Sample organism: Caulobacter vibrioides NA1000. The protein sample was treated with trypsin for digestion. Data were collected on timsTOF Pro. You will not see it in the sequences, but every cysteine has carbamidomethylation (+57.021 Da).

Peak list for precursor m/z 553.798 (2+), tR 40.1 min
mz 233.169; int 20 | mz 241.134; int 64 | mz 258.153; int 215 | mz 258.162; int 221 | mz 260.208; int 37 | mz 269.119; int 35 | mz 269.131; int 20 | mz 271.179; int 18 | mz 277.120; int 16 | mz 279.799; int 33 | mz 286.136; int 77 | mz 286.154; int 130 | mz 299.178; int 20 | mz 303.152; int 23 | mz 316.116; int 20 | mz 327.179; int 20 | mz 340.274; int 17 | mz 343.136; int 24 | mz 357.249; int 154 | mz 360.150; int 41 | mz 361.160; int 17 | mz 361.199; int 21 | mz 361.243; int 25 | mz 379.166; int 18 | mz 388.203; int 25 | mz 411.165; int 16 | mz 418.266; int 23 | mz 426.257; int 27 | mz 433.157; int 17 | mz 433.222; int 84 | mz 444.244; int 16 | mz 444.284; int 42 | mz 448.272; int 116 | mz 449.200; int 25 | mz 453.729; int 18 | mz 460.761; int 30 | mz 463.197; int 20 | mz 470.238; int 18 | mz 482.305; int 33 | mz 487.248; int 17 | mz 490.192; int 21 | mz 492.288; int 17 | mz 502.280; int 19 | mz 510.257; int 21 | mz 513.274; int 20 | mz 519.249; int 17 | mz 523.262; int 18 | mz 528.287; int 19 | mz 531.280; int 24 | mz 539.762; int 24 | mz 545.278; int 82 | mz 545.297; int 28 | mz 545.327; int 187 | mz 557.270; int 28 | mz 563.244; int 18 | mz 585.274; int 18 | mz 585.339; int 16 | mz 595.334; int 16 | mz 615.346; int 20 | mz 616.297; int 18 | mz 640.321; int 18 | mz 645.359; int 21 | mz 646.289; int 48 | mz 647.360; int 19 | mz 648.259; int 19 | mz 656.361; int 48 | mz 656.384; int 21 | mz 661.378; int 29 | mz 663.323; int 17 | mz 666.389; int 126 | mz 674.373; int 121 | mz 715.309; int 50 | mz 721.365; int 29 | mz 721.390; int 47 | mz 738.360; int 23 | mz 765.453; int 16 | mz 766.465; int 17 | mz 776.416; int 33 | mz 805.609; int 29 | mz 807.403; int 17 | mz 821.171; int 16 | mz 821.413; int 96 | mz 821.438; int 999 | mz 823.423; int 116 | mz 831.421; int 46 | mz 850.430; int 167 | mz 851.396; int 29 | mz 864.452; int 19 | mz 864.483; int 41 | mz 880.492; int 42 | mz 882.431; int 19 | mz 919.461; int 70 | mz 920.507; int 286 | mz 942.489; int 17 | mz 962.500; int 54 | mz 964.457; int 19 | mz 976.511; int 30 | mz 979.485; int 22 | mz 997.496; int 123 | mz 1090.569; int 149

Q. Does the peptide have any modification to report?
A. None.

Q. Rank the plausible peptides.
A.
#1 WVFETSPLK 99%

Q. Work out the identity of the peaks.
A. {"258.162": "a2", "277.120": "int(FE)", "286.154": "b2", "357.249": "y3", "433.222": "b3", "444.284": "y4", "460.761": "y8^2", "545.278": "p-NH3^2", "545.327": "y5", "656.361": "y6-H2O", "674.373": "y6", "821.438": "y7", "920.507": "y8"}

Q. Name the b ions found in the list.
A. b2 and b3.

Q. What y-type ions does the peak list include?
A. y3, y4, y5, y6, y7 and y8.